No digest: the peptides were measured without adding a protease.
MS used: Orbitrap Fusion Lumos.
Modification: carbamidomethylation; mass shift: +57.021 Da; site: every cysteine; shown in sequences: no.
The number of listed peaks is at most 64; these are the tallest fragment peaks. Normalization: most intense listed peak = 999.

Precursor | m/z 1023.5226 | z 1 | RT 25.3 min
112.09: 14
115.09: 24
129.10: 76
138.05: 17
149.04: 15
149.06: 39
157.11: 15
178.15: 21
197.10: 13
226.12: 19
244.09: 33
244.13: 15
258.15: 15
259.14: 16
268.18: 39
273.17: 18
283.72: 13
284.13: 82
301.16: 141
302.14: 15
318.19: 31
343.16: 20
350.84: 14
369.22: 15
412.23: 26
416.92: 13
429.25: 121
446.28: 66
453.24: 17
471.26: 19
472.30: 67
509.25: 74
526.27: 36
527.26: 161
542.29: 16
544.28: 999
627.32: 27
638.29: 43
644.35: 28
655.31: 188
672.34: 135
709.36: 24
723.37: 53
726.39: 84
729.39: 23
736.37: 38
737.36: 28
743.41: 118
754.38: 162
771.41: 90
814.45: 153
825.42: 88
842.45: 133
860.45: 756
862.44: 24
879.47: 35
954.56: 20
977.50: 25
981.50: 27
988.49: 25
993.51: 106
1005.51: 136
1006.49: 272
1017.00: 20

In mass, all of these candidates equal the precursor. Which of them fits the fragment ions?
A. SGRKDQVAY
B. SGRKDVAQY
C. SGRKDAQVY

(A)

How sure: 0.99
Ion assignments: 112.09 R-NH3 immonium; 244.09 int(DQ); 244.13 int(KD); 273.17 a_3; 301.16 b_3; 343.16 int(DQV); 412.23 b_4-NH3; 429.25 b_4; 471.26 int(KDQV); 526.27 b_5-H2O; 527.26 b_5-NH3; 544.28 b_5; 644.35 a_6; 655.31 b_6-NH3; 672.34 b_6; 723.37 y_6; 743.41 a_7; 754.38 b_7-NH3; 771.41 b_7; 814.45 a_8; 825.42 b_8-NH3; 842.45 b_8; 862.44 y_7-NH3; 879.47 y_7; 1005.51 precursor-H2O; 1006.49 precursor-NH3